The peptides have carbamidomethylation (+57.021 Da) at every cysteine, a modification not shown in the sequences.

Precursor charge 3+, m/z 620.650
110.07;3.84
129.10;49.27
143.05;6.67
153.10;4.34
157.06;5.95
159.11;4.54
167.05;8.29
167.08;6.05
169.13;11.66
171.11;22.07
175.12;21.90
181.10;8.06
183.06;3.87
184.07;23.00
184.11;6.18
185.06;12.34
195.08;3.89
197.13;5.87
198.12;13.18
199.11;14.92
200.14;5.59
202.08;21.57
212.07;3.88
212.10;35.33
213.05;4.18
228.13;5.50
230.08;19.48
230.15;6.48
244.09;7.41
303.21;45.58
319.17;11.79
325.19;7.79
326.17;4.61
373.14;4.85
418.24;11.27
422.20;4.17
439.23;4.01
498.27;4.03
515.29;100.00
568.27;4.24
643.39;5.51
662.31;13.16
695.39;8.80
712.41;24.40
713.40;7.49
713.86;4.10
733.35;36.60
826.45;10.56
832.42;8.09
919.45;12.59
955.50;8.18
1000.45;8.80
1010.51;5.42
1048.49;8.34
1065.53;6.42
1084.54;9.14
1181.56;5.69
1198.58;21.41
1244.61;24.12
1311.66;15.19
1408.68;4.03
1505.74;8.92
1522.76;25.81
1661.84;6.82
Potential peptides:
#1 TPTSTKPVESVAEDDKR	99%
Mods: none
Elemental formula: C77H130N22O31
Calculated mass: 1858.9272 Da
Matched intensity: 29%
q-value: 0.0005
Precursor neutral mass: 1858.928 Da
Fragment assignments:
y1	175.12
y2	303.21
y3	418.24
y5	662.31
y6	733.35
y7	832.42
y8	919.45
y9	1048.49
y11	1244.61
y15	1661.84
b2	199.11
b2-H2O	181.10
b10-H2O	1010.51
a2	171.11
int(PVE)	326.17

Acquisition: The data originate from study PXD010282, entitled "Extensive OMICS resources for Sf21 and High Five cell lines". Species in the dataset: Spodoptera frugiperda and Trichoplusia ni. The sample: strain: Sf21; material: cells; extract: tryptic peptides, high pH reversed-phase prefractionated; method: MaxQuant Andromeda peak list, HCD FTMS. The digest was prepared with trypsin. The peak lists were processed by MaxQuant, which moves fragments of known charge to their 1+ m/z.